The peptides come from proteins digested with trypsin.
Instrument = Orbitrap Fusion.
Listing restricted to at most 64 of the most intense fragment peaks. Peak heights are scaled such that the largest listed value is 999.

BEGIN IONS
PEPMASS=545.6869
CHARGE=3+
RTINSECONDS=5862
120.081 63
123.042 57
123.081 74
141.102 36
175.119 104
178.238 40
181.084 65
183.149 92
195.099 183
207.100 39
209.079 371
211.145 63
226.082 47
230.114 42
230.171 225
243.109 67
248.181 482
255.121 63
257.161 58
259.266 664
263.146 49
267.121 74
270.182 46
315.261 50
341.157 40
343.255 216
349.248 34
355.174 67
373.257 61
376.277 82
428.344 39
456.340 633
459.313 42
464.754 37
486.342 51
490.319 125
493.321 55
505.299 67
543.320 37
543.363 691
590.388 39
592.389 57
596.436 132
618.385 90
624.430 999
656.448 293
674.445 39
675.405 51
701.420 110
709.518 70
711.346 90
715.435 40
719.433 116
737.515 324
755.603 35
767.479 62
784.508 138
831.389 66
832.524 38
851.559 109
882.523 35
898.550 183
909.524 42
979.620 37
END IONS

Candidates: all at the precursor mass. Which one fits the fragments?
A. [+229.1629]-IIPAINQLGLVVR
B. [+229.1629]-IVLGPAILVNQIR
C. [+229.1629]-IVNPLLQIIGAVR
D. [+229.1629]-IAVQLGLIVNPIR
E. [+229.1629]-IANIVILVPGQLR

A - [+229.1629]-IIPAINQLGLVVR. Tally of matched b and y ions: 13 for A, 2 for B, 2 for C, 2 for D and 2 for E.

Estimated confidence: secure
Ions assigned: y1 = 175.119 | IP-CO internal = 183.149 | IP internal = 211.145 | cleaved tag = 230.171 | NQ internal = 243.109 | y2-NH3 = 257.161 | GLV internal = 270.182 | a1 = 315.261 | b1 = 343.255 | y3 = 373.257 | a2 = 428.344 | b2 = 456.340 | y4 = 486.342 | y5 = 543.363 | a4 = 596.436 | b4 = 624.430 | y6 = 656.448 | a5 = 709.518 | b5 = 737.515 | y7-NH3 = 767.479 | y7 = 784.508 | b6 = 851.559 | y8 = 898.550 | b7 = 979.620